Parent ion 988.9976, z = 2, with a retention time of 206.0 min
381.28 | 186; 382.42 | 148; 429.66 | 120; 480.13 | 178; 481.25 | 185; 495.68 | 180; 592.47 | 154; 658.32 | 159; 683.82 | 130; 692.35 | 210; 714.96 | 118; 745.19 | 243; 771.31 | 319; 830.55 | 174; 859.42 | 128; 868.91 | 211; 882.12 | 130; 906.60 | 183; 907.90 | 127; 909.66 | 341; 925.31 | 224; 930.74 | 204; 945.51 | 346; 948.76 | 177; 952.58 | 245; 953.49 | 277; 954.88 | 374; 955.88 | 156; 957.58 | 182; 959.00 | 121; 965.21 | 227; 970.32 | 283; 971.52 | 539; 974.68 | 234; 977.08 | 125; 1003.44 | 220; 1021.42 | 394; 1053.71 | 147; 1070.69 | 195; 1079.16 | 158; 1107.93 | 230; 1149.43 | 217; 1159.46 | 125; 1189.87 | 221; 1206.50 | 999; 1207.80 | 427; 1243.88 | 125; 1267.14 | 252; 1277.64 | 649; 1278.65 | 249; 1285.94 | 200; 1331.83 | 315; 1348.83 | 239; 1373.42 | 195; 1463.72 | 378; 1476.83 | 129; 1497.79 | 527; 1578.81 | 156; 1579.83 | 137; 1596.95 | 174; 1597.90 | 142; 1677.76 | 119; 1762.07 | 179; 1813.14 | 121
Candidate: IWVDDAAGQDDVLVVSFK 0.99
PTMs: none
Elemental formula: C90H137N21O29
Intensity explained: 38%
Order taken from the database: I1-W2, D11-V12, L13-V14, S16-K18
Fragment assignments:
m/z 381.28: y(3) or b(3)-H2O
m/z 480.13: y(4)
m/z 692.35: y(6)
m/z 771.31: b(7)
m/z 906.60: y(8)
m/z 1003.44: y(9)-H2O
m/z 1021.42: y(9)
m/z 1149.43: y(10)
m/z 1206.50: y(11)
m/z 1277.64: y(12)
m/z 1278.65: y(12) M+1
m/z 1348.83: y(13)
m/z 1463.72: y(14)
m/z 1497.79: b(14)
m/z 1578.81: y(15)
m/z 1579.83: y(15) M+1
m/z 1596.95: b(15)
m/z 1597.90: b(15) M+1
m/z 1677.76: y(16)

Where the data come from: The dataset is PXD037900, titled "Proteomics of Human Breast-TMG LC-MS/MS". The study characterises the proteome of decellularized normal human breast tissue extracellular matrix and the tissue matrix gel hydrogel derived from it, to check that the hydrogel preserves native matrix proteins, especially collagens. Breast tissue from two mastectomy patients was decellularized, freeze-dried and analysed by LC-MS/MS. These runs cover the decellularized matrix samples. Proteolysis: trypsin. Fragmented using CID. Low-resolution MS/MS; allow 0.5 m/z on fragment masses.